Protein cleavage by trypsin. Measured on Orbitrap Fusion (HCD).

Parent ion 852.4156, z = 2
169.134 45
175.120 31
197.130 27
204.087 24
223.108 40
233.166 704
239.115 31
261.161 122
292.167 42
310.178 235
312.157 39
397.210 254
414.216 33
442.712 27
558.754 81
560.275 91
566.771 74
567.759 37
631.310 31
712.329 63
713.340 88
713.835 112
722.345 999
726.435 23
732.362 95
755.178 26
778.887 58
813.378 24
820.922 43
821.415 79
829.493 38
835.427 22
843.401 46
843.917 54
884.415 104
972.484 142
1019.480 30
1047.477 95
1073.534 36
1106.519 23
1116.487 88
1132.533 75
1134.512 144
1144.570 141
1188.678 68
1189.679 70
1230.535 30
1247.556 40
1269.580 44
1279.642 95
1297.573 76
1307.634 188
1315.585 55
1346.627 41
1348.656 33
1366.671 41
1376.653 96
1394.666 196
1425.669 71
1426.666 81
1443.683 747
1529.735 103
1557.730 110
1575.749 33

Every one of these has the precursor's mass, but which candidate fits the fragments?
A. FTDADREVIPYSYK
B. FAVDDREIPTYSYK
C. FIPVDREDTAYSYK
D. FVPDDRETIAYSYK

Answer: C, FIPVDREDTAYSYK. For the b and y ions, the match counts are 8 for A, 8 for B, 19 for C and 10 for D.

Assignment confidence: 99%
Labelled peaks:
m/z 169.134: internal PV-28
m/z 197.130: internal PV
m/z 233.166: a2
m/z 261.161: b2
m/z 292.167: y2-18
m/z 310.178: y2
m/z 312.157: internal PVD
m/z 397.210: y3
m/z 560.275: y4
m/z 566.771: y9^2+
m/z 631.310: y5
m/z 712.329: internal PVDRED
m/z 713.340: y12-18^2+
m/z 713.835: y12-17^2+
m/z 722.345: y12^2+
m/z 732.362: y6
m/z 778.887: y13^2+
m/z 972.484: b8
m/z 1073.534: b9
m/z 1132.533: y9
m/z 1144.570: b10
m/z 1230.535: y10-17
m/z 1247.556: y10
m/z 1279.642: a11
m/z 1307.634: b11
m/z 1346.627: y11
m/z 1366.671: a12
m/z 1376.653: b12-18
m/z 1394.666: b12
m/z 1425.669: y12-18
m/z 1426.666: y12-17
m/z 1443.683: y12
m/z 1529.735: a13
m/z 1557.730: b13